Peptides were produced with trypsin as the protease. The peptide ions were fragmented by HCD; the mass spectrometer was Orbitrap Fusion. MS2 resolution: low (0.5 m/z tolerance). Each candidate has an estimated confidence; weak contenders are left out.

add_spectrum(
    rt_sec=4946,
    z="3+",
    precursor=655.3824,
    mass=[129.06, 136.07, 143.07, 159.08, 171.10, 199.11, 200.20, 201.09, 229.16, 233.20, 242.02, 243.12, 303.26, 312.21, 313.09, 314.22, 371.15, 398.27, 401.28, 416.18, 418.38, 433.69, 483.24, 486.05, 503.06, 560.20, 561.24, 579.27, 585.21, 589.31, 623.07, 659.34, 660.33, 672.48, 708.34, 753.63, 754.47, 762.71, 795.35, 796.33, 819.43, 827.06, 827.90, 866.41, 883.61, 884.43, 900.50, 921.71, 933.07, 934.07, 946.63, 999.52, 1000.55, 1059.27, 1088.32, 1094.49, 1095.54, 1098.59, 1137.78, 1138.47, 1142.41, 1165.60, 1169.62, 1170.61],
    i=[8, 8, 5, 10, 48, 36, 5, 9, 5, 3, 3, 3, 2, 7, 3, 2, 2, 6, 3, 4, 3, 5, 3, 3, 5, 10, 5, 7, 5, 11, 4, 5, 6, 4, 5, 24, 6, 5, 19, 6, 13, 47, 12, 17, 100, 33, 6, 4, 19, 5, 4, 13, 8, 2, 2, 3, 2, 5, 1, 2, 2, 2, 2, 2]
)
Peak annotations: y2+ = 303.26 | y3+ = 416.18 | y4+ = 579.27 | y5+ = 708.34 | y6+ = 795.35 | y7+ = 866.41 | y7++ = 433.69 | y8++ = 483.24 | y9+ = 1094.49 | y10+ = 1165.60 | y13++ = 753.63 | y14++ = 827.06 | y15++ = 883.61 | y15+++ = 589.31 | y16++ = 933.07 | b2+ = 199.11 | b3+ = 312.21 | b9+ = 999.52 | b10+ = 1098.59 | b11+ = 1169.62 | b11++ = 585.21 | y1-H2O+ = 129.06 | b16-H2O++ = 900.50 | a2+ = 171.10 | imm. Y = 136.07 | y6+ M+1 = 796.33 | b9+ M+1 = 1000.55 | y9+ M+1 = 1095.54
Hits:
- VVLFGK[Acetyl]LAEVASEYLRK, 40%
Precursor neutral mass: 1963.125 Da